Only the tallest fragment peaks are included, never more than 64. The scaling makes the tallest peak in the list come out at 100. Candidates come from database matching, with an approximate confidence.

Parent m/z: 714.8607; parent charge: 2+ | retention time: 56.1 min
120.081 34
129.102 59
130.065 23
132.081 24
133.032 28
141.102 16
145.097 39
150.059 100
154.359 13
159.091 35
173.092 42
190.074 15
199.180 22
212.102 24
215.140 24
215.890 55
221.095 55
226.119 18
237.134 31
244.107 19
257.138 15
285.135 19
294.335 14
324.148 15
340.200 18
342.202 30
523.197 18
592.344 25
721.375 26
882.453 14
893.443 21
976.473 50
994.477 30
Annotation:
y(1) 150.06
y(2) 221.10
b(3) 342.20
b(5) 592.34
b(6) 721.38
b(8) 893.44
b(9) 994.48
b(9)-H2O 976.47
a(2) 199.18
Proposed peptide: ILDLHEDGTITAM [45%]; or ILDLHEDGTLTAM [45%]
Mass alone cannot separate the I and L versions.
Neutral mass: 1427.707 Da

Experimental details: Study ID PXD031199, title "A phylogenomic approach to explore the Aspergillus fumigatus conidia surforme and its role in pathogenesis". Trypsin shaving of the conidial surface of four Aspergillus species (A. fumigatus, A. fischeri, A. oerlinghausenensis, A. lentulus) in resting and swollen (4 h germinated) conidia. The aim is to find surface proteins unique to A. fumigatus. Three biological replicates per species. Cleaved with trypsin. The data come from Q Exactive HF.